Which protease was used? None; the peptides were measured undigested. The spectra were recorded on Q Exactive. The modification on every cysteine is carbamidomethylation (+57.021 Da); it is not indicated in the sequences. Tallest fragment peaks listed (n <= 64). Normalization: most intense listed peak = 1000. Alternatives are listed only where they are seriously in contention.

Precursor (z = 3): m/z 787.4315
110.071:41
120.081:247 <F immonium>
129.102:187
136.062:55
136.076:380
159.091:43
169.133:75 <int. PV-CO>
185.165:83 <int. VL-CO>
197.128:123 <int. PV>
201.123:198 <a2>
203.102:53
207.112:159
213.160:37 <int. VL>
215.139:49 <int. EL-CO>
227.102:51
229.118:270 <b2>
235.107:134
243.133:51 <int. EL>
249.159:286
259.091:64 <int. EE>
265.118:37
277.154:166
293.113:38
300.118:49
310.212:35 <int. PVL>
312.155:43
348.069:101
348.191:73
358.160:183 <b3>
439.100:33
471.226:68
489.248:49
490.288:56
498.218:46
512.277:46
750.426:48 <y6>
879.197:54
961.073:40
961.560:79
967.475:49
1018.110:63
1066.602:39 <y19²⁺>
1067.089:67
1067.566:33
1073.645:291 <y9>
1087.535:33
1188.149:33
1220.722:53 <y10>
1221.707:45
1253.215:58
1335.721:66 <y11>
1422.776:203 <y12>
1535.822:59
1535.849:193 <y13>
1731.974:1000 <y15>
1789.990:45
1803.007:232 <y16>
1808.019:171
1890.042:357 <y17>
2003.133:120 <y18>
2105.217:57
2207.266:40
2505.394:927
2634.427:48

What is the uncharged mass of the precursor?
Evaluating 3 × (m/z − 1.00728) gives 2359.273 Da.

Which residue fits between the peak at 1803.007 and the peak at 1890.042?
The gap amounts to 87.035; the matching residue is serine (S) at residue mass 87.032.

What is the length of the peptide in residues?
21 amino acid residues.

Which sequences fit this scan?
VEELSAPVLSDFPLLQAFKTR
Posterior probability: 0.99
Next best: none

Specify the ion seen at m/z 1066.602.
You are looking at y19²⁺ at m/z 1066.602, which corresponds to the last 19 residues (ELSAPVLSDFPLLQAFKTR), charge 2+.